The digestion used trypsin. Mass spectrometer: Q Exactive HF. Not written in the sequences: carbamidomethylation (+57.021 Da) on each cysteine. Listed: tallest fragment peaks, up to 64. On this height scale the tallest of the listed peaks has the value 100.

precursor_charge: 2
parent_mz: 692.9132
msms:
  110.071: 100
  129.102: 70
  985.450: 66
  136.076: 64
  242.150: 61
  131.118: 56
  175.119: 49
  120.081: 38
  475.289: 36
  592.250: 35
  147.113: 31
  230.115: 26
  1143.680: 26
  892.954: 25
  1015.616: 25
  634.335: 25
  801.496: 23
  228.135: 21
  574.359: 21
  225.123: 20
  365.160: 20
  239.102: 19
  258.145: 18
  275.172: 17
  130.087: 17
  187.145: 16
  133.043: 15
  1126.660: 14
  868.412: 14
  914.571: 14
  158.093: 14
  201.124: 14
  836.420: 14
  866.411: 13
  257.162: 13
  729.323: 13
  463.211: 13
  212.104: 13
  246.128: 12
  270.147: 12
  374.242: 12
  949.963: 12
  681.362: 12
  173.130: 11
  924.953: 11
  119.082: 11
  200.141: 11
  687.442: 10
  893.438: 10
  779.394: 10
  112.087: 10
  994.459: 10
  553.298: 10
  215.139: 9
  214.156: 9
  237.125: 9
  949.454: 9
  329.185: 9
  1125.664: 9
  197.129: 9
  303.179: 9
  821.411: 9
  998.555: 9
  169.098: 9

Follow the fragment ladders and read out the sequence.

The 2+ precursor ion, m/z 692.9132, has neutral mass 1383.812 Da.

y ions in order from the C-terminus, measured from water plus a proton (19.018):
y1 147.113: +128.095 = K
y2 275.172: +128.059 = Q
y3 374.242: +99.070 = V
y4 475.289: +101.047 = T
y5 574.359: +99.070 = V
y6 687.442: +113.083 = L/I
y8 914.571: +227.129 = perhaps A + R, or L/I + N, or Q + V (order unknown)
y9 1015.616: +101.045 = T
y10 1143.680: +128.064 = Q
The last y ion falls 241.14 short of MH+, which corresponds to perhaps L/I + Q (order unknown)

So far the sequence reads (241.14 Da)QT(227.129 Da)LVTVQK, with masses in place of the unread parts. Any L could be I.

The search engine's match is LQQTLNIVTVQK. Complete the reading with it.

Gap 241.14 -> LQ (241.143)
Gap 227.129 -> LN (227.127)
The whole peptide comes to 1383.809 Da, against 1383.812 measured.

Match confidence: 99%
Fragment matches:
129.102: y1-H2O+
130.087: y1-NH3+
147.113: y1+
214.156: a2+
225.123: b2-NH3+
242.150: b2+
257.162: y2-H2O+
258.145: y2-NH3+
275.172: y2+
329.185: int(TLN)
374.242: y3+
475.289: y4+
574.359: y5+
681.362: b6-NH3+
687.442: y6+
914.571: y8+
1015.616: y9+
1125.664: y10-H2O+
1126.660: y10-NH3+
1143.680: y10+